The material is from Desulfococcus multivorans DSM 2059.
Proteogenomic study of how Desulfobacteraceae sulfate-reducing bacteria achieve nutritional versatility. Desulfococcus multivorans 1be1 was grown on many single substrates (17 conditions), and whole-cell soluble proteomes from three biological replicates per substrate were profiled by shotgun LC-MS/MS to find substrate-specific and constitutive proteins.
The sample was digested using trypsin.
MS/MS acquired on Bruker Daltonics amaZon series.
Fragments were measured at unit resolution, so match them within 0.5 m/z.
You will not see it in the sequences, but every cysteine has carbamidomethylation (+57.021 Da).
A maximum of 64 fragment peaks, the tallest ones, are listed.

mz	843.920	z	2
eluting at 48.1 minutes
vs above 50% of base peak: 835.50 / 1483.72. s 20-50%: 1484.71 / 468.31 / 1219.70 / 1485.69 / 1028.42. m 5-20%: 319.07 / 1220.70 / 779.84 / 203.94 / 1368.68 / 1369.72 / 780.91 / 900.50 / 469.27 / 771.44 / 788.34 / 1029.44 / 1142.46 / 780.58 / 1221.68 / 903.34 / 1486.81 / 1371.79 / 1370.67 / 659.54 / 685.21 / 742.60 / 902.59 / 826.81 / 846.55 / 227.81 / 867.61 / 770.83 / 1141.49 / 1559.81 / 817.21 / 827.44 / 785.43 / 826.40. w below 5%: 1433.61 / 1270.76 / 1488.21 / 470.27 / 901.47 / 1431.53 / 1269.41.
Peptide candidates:
#1 RVPDTSENEIQVN(+0.98)GK	98%
Modifications: deamidation on N13
Elemental formula: C69H115N21O28
Backbone bonds with an ion: 10 of 14
Order taken from the database: R1-V2, P3-D4, T5-E7
Ions assigned: [(203.94, "y_2"), (319.07, "y_3"), (468.31, "b_4"), (469.27, "b_4 13C"), (659.54, "y_6"), (770.83, "b_14++"), (785.43, "b_7"), (788.34, "y_7"), (902.59, "y_8"), (1028.42, "b_9"), (1029.44, "b_9 13C"), (1141.49, "b_10"), (1219.70, "y_11"), (1220.70, "y_11 13C"), (1269.41, "b_11"), (1368.68, "b_12"), (1369.72, "b_12 13C"), (1431.53, "y_13"), (1483.72, "b_13"), (1484.71, "b_13 13C")]